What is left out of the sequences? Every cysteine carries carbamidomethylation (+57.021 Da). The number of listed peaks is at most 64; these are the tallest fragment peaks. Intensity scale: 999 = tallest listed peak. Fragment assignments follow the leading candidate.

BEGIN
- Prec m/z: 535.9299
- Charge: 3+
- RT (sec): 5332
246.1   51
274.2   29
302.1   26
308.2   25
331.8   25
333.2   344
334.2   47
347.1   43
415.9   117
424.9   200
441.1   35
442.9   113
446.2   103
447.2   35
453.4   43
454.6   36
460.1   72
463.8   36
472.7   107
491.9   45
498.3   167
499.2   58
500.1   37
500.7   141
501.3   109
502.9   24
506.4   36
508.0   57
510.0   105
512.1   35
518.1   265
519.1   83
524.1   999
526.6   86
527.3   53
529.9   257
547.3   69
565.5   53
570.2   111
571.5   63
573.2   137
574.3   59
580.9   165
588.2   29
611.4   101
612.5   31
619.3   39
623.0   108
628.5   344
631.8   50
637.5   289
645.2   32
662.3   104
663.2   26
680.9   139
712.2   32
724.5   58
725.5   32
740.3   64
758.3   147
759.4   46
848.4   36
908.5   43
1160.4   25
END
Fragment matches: 246.1 -> y2 +AR; 333.2 -> y3 +S; 446.2 -> y4 +L; 547.3 -> y5 +T; 274.2 -> y5++; 662.3 -> y6 +D; 331.8 -> y6++; 848.4 -> y7 +W; 424.9 -> y7++; 510.0 -> y9++ +GL; 631.8 -> y11++ +DE; 588.2 -> b5; 645.2 -> b6 +G; 758.3 -> b7 +L; 1160.4 -> b10 +WDT; 580.9 -> b10++; 637.5 -> b11++ +L; 680.9 -> b12++ +S; 415.9 -> y7-H2O++; 500.7 -> y9-H2O++; 623.0 -> y11-H2O++; 441.1 -> b4-H2O; 570.2 -> b5-H2O; 740.3 -> b7-H2O; 628.5 -> b11-H2O++; 447.2 -> y4 13C; 663.2 -> y6 13C; 759.4 -> b7 13C
Peptide matches:
* ETIDEGLWDTLSAR (very high)
Formula: C69H108N18O26 | Intensity explained: 46% | Protein's organism: Escherichia coli | Measured neutral mass: 1604.768 Da

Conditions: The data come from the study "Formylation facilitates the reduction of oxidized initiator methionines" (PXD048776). organism=Escherichia coli. Conditions of this sample: method: C18 nanoLC, Orbitrap Fusion Lumos, positive mode, DDA CID. Enzyme: trypsin. MS2 fragmentation method: CID. Expect fragment mass errors of up to 0.5 m/z.